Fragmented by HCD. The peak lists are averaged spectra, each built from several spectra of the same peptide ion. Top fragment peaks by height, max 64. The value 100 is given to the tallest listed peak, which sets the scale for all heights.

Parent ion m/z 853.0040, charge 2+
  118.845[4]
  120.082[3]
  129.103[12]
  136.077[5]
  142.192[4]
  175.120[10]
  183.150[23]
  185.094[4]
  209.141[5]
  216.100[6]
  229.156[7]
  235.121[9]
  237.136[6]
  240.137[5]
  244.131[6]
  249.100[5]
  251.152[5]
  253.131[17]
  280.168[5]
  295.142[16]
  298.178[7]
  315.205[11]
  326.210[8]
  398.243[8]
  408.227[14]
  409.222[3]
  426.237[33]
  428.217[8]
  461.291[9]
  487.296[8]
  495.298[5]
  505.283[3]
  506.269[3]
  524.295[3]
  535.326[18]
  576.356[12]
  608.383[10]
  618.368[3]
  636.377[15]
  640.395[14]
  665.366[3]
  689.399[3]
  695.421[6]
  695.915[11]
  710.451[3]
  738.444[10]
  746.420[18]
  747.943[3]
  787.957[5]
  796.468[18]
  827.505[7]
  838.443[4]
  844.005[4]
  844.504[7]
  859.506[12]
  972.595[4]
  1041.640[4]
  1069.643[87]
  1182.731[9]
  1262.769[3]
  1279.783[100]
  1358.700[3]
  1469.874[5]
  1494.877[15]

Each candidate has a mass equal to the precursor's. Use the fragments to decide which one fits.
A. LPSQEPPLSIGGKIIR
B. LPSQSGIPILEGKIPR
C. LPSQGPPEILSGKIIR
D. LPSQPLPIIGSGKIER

Answer: D
b and y ions that find a matching peak: 8 for A, 8 for B, 8 for C and 16 for D.

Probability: 0.99
Fragment ions:
  1279.783 y12
  1069.643 y10
  426.237 b4
  183.150 a2
  796.468 y15++
  746.420 y7
  535.326 y10++
  1494.877 y14
  636.377 b6
  408.227 b4-H2O
  640.395 y12++
  859.506 y8
  695.915 y13-NH3++
  175.120 y1
  608.383 a6
  1182.731 y11
  398.243 a4
  844.504 precursor-NH3++
  298.178 b3
  695.421 y13-H2O++
  216.100 internal SQ
  280.168 b3-H2O
  787.957 y15-NH3++
  185.094 internal PS
  844.005 precursor-H2O++
  972.595 y9
  618.368 b6-H2O
  747.943 y14++
  505.283 b5-H2O
  506.269 b5-NH3
  689.399 y6